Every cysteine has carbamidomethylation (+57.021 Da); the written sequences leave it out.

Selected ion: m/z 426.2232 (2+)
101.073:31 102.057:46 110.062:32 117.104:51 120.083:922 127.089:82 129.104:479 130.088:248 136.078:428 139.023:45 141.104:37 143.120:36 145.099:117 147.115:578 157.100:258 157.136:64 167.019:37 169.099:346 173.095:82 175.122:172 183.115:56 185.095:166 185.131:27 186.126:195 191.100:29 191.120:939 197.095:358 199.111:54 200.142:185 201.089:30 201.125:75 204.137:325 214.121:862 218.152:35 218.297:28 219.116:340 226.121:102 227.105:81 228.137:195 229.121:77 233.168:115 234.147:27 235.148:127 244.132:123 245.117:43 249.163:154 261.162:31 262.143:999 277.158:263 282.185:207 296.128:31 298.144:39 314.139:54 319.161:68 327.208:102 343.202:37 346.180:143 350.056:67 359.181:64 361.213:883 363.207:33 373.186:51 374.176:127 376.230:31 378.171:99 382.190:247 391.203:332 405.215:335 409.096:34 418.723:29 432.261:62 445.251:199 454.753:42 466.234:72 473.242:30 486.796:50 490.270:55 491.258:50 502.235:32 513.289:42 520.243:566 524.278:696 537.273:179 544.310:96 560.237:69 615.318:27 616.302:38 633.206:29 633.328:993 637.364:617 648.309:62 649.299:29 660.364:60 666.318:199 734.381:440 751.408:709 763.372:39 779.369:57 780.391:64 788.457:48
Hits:
1. AFLDTER, 0.98
Mods: none
Elemental formula: C37H58N10O13
Precursor mass error: +15.7 ppm
Protein: Thiol reductant ABC exporter subunit CydD (cydD, A0AAW9JNL5)
Residues: 487-493
Taxon: Carnobacterium maltaromaticum
Fragment ions: [(175.122, "y1"), (405.215, "y3"), (520.243, "y4"), (633.328, "y5"), (219.116, "b2"), (502.235, "y4-H2O"), (615.318, "y5-H2O"), (616.302, "y5-NH3"), (763.372, "y6-NH3"), (382.190, "y6-NH3++"), (191.120, "a2"), (102.057, "immonium E"), (120.083, "immonium F")]
Further peaks fit a co-eluting peptide: VNLYVDK/2 at m/z 425.74, with y1 147.115, b2 214.121, y2 262.143, b3 327.208, y3 361.213, b4 490.270, y4 524.278, y5 637.364, y6 751.408

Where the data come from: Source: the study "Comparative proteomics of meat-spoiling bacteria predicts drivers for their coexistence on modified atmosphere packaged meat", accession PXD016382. The sample: material: bacterial cells; medium: meat simulation medium; time: exponential growth phase. The protease here was trypsin. Run on Q Exactive HF-X, fragmented with HCD.